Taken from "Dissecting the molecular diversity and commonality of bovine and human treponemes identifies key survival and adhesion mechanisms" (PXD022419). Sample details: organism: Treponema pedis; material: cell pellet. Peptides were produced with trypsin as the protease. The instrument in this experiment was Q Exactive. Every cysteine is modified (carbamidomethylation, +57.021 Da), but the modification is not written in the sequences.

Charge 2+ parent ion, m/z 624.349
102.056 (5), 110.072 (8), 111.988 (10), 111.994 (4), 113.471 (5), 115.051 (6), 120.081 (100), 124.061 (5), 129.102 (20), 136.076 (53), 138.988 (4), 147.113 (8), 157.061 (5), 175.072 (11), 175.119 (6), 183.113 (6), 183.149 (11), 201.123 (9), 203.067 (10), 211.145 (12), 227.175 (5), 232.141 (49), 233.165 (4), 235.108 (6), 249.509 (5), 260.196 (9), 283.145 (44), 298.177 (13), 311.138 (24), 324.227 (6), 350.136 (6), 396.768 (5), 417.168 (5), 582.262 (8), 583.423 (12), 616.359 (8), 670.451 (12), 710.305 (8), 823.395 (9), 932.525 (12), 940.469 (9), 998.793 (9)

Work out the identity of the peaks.
120.081: immonium F
129.102: y1-18
147.113: y1
175.072: a2
203.067: b2
260.196: y2
298.177: internal-SPL
324.227: internal-PLI
350.136: internal-DFS
583.423: y5
670.451: y6

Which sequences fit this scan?
SDIDFSPLILK
Match confidence: secure
Next best: none close

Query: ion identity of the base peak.
m/z 120.081 = immonium F; the immonium ion of phenylalanine.

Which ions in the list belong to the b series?
b2.